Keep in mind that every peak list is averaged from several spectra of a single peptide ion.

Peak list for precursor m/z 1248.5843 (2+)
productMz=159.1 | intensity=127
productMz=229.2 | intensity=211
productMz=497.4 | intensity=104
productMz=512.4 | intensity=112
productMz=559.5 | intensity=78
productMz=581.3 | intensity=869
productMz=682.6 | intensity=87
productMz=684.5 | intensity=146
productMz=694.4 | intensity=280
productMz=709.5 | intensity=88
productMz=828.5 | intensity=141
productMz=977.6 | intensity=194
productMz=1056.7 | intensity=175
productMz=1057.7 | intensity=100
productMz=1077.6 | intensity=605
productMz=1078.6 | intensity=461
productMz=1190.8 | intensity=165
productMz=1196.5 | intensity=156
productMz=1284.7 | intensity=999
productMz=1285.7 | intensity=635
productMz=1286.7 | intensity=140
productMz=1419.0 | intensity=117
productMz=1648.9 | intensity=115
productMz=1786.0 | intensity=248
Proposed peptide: C(cam)THGAAISGELDPNELFYFQAR
Probability: 0.60
Fragment annotation:
1284.7,y10
1285.7,y10+i
694.4,b7-17
1786.0,y15
229.2,y2-17
1056.7,y8-17
684.5,y5
1648.9,b16-17
1057.7,y8-17+i

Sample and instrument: This one is from Zea mays. Peptide fragmentation: HCD. Low-resolution MS/MS; allow 0.5 m/z on fragment masses.